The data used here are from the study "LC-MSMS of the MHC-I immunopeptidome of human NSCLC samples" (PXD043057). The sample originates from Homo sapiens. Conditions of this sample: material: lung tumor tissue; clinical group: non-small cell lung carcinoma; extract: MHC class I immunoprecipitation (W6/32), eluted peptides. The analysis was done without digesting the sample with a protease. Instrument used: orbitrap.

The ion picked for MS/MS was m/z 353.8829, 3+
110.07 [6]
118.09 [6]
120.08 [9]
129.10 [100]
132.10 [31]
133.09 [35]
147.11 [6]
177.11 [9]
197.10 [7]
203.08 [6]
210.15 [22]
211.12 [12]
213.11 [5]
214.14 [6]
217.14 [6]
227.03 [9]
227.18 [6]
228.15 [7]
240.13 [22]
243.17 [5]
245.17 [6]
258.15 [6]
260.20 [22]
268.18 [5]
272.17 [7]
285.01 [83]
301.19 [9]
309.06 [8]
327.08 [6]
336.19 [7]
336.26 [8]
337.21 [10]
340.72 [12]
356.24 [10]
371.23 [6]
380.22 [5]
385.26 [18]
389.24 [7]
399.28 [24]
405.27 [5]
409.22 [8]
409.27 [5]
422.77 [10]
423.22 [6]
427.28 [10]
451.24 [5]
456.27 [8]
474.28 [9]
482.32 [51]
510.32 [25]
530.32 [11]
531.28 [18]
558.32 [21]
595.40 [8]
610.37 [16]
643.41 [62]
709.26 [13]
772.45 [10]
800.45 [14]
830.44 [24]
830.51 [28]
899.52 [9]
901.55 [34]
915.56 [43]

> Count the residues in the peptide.
9 amino acid residues.

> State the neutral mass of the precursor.
1058.627 Da, i.e. (m/z − 1.00728) × 3.

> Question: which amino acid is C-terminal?
Leucine or isoleucine, i.e. L/I.

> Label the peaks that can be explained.
y1: 132.10
a4: 399.28
y2: 260.20
b5: 558.32
b7: 800.45
b2-NH3: 211.12
parent²⁺: 530.32
b3: 356.24
a7: 772.45
b4: 427.28
y3: 389.24
b2: 228.15
y3-H2O: 371.23
b4²⁺: 214.14
b4-H2O: 409.27
y2-NH3: 243.17

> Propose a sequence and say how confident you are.
ARKAMIEKL
Est. probability: 99%